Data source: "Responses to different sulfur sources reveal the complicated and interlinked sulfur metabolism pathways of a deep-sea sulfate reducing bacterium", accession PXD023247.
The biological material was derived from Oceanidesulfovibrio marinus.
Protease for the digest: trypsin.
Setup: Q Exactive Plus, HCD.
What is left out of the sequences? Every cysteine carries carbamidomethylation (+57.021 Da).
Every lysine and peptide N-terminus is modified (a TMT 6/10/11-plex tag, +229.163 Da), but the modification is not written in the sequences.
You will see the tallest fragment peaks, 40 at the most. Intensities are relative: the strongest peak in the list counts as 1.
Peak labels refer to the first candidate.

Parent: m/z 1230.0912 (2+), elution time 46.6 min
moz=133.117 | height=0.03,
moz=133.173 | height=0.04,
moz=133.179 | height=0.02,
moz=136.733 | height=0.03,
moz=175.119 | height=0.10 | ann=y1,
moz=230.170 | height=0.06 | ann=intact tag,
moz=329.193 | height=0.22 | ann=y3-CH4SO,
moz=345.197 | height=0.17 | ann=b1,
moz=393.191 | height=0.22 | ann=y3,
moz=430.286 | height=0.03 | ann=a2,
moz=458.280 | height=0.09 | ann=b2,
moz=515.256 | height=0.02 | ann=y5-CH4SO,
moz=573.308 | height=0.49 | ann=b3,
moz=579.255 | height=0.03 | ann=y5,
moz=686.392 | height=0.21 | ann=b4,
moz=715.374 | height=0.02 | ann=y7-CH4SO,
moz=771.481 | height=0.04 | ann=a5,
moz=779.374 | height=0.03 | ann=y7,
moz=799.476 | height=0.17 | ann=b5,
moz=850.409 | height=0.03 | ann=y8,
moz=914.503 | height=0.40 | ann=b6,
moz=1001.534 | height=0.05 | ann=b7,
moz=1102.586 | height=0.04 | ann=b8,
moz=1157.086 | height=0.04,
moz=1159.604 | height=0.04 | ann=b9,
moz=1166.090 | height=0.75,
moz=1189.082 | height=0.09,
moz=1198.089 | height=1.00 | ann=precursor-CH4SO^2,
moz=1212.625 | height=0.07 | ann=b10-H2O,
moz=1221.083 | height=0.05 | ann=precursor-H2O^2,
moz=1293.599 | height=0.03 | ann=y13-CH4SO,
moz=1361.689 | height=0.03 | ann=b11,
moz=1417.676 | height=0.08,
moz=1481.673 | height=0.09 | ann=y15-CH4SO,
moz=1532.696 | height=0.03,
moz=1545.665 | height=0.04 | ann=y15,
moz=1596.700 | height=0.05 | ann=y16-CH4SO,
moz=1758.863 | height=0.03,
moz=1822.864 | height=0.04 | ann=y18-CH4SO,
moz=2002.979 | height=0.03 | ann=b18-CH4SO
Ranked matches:
1) DLDLIDSTGAMM[+15.9949]TASLADAM[+15.9949]R (85%)
2) DLDLIDSTGAM[+15.9949]MTASLADAM[+15.9949]R (10%)
Chemical formula: C97[13C]4H172N25[15N]O38S3
Explained intensity: 77%
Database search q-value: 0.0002
Protein match: Glycine betaine ABC transporter substrate-binding protein (DQK91_03140, A0A6P1ZJF1)
Organism: Oceanidesulfovibrio marinus
Precursor neutral mass: 2458.168 Da
Order not fixed by the main ion series: A10-M11, M12-T13, S15-L16, A17-D18, A19-M20